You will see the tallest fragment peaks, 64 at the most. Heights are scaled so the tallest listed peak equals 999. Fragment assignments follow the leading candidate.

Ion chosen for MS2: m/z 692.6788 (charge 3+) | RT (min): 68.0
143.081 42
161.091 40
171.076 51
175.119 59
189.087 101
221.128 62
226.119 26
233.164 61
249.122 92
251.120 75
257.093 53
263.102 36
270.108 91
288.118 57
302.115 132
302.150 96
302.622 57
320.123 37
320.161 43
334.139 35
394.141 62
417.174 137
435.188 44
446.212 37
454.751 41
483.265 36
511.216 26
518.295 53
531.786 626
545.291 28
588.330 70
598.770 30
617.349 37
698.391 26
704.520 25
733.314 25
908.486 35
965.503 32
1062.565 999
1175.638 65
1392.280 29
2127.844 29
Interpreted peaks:
175.12,y1+
518.30,y4+
908.49,y8+
454.75,y8++
965.50,y9+
483.27,y9++
1062.57,y10+
531.79,y10++
1175.64,y11+
588.33,y11++
189.09,b2+
320.12,b3+
171.08,b2-H2O+
302.12,b3-H2O+
161.09,a2+
221.13,internal TF-CO
249.12,internal TF
263.10,internal FD
270.11,internal DAT-H2O
288.12,internal DAT
302.15,internal ATF-H2O
320.16,internal ATF
334.14,internal FDA
394.14,internal MFD
435.19,internal FDAT
446.21,internal PGGPH
Shortlist:
  STMFDATFIPGGPHVETLR	0.90
Mods: none; Formula: C93H142N24O28S; Calculated mass: 2075.0146 Da; Precursor error: -0.0 ppm; Stretches of unproven order: S1-T2, F4-F8, G12-V15, E16-L18

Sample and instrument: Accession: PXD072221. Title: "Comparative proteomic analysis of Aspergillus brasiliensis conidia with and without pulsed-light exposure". Biological source: Aspergillus brasiliensis CBS 101740. Sample conditions: strain: CBS 101740; material: conidia; treatment: pulsed light; dose: 1.24 J/cm2. Protease: trypsin. The mass spectrometer used for acquisition was Q Exactive HF.